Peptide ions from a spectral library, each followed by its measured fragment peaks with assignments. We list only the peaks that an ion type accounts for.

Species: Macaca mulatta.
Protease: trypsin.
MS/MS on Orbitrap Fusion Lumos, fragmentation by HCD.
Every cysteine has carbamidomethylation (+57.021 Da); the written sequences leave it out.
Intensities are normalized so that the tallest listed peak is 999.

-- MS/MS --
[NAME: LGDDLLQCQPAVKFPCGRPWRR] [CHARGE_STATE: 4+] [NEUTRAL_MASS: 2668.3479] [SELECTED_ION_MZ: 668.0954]
mz | Relative intensity | ion
:-: | :-: | :-:
171.11 | 156 | b2
175.12 | 354 | y1
286.14 | 156 | b3
289.10 | 191 | int(QC)
373.17 | 238 | a4
401.17 | 645 | b4
486.25 | 287 | a5
514.25 | 196 | b5
542.78 | 162 | y8++
542.96 | 219 | y13+++
639.00 | 202 | y15+++
639.33 | 259 | y15+++ isotope
680.36 | 169 | y10++
681.68 | 269 | y16+++
682.02 | 394 | y16+++ isotope
719.38 | 615 | y17+++
729.90 | 187 | y11++
757.07 | 311 | y18+++
795.42 | 176 | y19+++
805.44 | 160 | y13-NH3++
813.94 | 999 | y13++
833.75 | 211 | y20+++
852.76 | 531 | y21+++
853.09 | 940 | y21+++ isotope
877.97 | 220 | y14++
949.47 | 148 | y15-NH3++
958.00 | 285 | y15++
1022.01 | 159 | y16++
1022.51 | 287 | y16++ isotope
Estimated probability: 99%

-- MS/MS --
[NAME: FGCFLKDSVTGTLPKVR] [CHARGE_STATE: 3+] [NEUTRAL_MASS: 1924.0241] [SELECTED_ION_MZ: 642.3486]
mz | Relative intensity | ion
:-: | :-: | :-:
175.12 | 82 | y1
250.17 | 162 | y4++
365.13 | 191 | b3
385.75 | 68 | y7++
436.27 | 170 | y8++
499.34 | 999 | y4
612.42 | 138 | y5
625.28 | 80 | b5
636.35 | 100 | parent-H2O+++
650.88 | 123 | y12++
713.47 | 138 | y6
770.49 | 448 | y7
780.95 | 66 | y14++
871.54 | 396 | y8
937.43 | 65 | b8-H2O
955.44 | 147 | b8
1036.49 | 67 | b9-H2O
1054.50 | 131 | b9
1172.65 | 68 | y11
Estimated probability: 99%

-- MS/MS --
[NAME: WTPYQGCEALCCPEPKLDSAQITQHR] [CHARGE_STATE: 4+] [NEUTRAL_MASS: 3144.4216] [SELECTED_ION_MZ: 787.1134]
mz | Relative intensity | ion
:-: | :-: | :-:
159.09 | 234 | imm W
175.12 | 189 | y1
226.16 | 267 | int(PK)
233.13 | 479 | int(PY-CO)
260.14 | 336 | a2
261.12 | 201 | int(PY)
288.14 | 352 | b2
312.18 | 181 | y2
389.18 | 405 | int(PYQ)
440.24 | 181 | y3
541.29 | 885 | y4
654.37 | 454 | y5
697.38 | 873 | y12++
715.33 | 302 | y24++++
715.59 | 430 | y24++++ isotope
715.83 | 333 | y24++++ 2nd isotope
735.28 | 170 | int(PYQGCE)
782.43 | 251 | y6
810.43 | 999 | y14++
890.45 | 401 | y15++
940.49 | 278 | y8
953.44 | 358 | y24+++
970.46 | 510 | y16++
970.96 | 718 | y16++ isotope
1027.00 | 375 | y17++
1055.53 | 248 | y9
1062.52 | 231 | y18++
1127.04 | 223 | y19++
1168.61 | 224 | y10
1235.57 | 266 | y21++
1393.75 | 334 | y12
Estimated probability: 99%

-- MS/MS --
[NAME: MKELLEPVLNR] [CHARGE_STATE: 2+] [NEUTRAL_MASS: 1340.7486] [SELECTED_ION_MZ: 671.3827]
mz | Relative intensity | ion
:-: | :-: | :-:
260.14 | 247 | b2
389.19 | 437 | b3
502.27 | 162 | b4
598.37 | 764 | y5
727.41 | 666 | y6
840.50 | 698 | y7
953.58 | 659 | y8
1082.62 | 999 | y9
Estimated probability: 99%

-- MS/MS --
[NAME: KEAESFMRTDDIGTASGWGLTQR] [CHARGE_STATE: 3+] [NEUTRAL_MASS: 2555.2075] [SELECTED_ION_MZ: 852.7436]
mz | Relative intensity | ion
:-: | :-: | :-:
159.09 | 219 | imm W
175.12 | 157 | y1
240.13 | 302 | b2-H2O
258.15 | 156 | b2
404.23 | 114 | y3
574.33 | 464 | y5
647.28 | 86 | b11-NH3++
655.79 | 431 | b11++
712.33 | 129 | b12++
760.41 | 157 | y6
782.36 | 174 | b14-H2O++
817.43 | 490 | y7
826.89 | 101 | b15++
846.75 | 98 | parent-H2O+++
847.07 | 207 | parent-NH3+++
904.47 | 715 | y8
975.50 | 403 | y9
1006.48 | 94 | y18++
1050.00 | 456 | y19++
1076.55 | 199 | y10
1114.53 | 268 | y20++
1133.57 | 515 | y11
1141.53 | 148 | y21-NH3++
1150.04 | 999 | y21++
1205.56 | 245 | y22-H2O++
1214.57 | 780 | y22++
1246.66 | 507 | y12
1310.56 | 124 | b11
1361.67 | 236 | y13
1480.68 | 105 | b13
Estimated probability: 99%

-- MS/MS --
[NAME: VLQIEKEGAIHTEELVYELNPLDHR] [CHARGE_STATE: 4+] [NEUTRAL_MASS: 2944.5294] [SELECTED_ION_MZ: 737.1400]
mz | Relative intensity | ion
:-: | :-: | :-:
175.12 | 83 | y1
185.16 | 179 | a2
213.16 | 100 | b2
293.11 | 130 | int(YE)
312.18 | 541 | y2
319.17 | 334 | y5++
326.17 | 69 | int(PLD)
341.22 | 222 | b3
376.20 | 84 | y6++
427.21 | 95 | y3
540.29 | 88 | y4
609.85 | 82 | b11++
637.34 | 999 | y5
734.36 | 74 | y6-NH3
751.38 | 484 | y6
780.90 | 65 | b14-NH3++
789.41 | 275 | b14++
845.95 | 495 | b15++
864.46 | 256 | y7
869.12 | 67 | y22+++
895.49 | 540 | b16++
977.02 | 215 | b17++
993.51 | 118 | y8
1041.54 | 338 | b18++
1081.63 | 79 | b10
1156.57 | 133 | y9
Estimated probability: 99%